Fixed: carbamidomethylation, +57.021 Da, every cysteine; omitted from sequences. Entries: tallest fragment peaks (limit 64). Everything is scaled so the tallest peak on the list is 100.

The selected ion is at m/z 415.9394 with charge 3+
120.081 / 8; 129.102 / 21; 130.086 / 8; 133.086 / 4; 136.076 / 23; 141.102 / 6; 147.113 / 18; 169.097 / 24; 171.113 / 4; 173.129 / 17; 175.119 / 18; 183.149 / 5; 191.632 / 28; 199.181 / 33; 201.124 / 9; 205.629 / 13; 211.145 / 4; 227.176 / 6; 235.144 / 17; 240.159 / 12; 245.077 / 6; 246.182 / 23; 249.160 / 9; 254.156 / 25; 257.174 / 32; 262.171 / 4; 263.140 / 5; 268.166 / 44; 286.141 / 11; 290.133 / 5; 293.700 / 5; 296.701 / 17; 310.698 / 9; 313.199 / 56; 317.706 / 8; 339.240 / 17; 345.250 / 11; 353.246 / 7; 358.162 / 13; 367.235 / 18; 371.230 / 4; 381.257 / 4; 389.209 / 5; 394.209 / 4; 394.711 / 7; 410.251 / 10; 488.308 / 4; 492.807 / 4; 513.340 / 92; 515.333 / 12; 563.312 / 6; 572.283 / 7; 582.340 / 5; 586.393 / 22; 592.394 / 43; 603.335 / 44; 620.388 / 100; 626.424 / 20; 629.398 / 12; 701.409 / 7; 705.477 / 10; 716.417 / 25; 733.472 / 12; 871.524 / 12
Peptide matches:
1. GRVPPILPAVVK | confident
Modifications: none
Molecular formula: C59H104N16O13
Calculated mass: 1244.7969 Da
Precursor error: -0.4 ppm
Cleavages seen: 8 of 11
Organism: Mus musculus
Neutral mass: 1244.796 Da
Peak assignments:
620.388 → b6
513.340 → y5
313.199 → b3
268.166 → int. PAV
592.394 → a6
199.181 → int. IL-CO
257.174 → y5 2+
254.156 → b5 2+
169.097 → int. PA
246.182 → y2
129.102 → y1-H2O
626.424 → y6
147.113 → y1
367.235 → int. PAVV
173.129 → y3 2+
205.629 → b4 2+
733.472 → b7
345.250 → y3
410.251 → b4
705.477 → a7
310.698 → b6 2+
130.086 → y1-NH3
227.176 → int. IL
141.102 → int. PA-CO
183.149 → int. PI-CO
171.113 → int. AV
211.145 → int. PI

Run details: Origin (species): Mus musculus. Sample conditions: material: chromatoid body from testis; genotype: control (Smg6 floxed, Ngn3-Cre negative); extract: DDX4 immunoprecipitation (chromatoid body isolation). Protein digestion was performed with trypsin. Tandem mass spectra were obtained on LTQ Orbitrap Elite by means of HCD fragmentation.